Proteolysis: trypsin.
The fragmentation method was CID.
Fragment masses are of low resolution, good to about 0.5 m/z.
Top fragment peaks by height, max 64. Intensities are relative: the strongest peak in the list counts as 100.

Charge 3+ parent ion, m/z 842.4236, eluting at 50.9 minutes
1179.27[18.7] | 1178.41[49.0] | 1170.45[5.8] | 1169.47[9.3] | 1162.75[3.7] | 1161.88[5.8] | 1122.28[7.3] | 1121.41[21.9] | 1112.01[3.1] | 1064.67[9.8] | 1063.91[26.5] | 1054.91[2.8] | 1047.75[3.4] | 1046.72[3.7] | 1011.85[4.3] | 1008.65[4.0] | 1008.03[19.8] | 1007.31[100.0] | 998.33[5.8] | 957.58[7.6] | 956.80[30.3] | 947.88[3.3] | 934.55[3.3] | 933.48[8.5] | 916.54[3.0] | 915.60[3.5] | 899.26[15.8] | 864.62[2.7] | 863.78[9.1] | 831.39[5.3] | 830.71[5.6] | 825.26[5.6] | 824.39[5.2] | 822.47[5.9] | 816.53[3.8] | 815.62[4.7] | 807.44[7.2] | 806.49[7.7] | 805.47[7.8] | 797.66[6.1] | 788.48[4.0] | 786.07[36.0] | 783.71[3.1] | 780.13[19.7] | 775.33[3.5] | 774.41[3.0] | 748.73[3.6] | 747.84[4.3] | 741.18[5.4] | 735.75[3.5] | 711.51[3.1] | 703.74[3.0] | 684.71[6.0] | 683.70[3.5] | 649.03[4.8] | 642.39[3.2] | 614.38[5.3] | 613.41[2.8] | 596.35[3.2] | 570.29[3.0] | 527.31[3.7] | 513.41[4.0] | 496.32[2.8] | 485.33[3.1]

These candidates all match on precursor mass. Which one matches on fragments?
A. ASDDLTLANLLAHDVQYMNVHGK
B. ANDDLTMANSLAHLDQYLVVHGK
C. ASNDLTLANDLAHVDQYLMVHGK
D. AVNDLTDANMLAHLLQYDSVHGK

D, i.e. AVNDLTDANMLAHLLQYDSVHGK.

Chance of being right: 0.99
Peak assignments: b5 (513.41), y5 (527.31), b6-H2O (596.35), b6 (614.38), y6 (642.39), y21+++ (786.07), y7 (805.47), y15++ (863.78), y16++ (899.26), y8 (933.48), y8 isotope (934.55), y17++ (956.80), y18++ (1007.31), y19++ (1063.91), y20++ (1121.41), y21-H2O++ or y21-NH3++ (1169.47), y21++ (1178.41)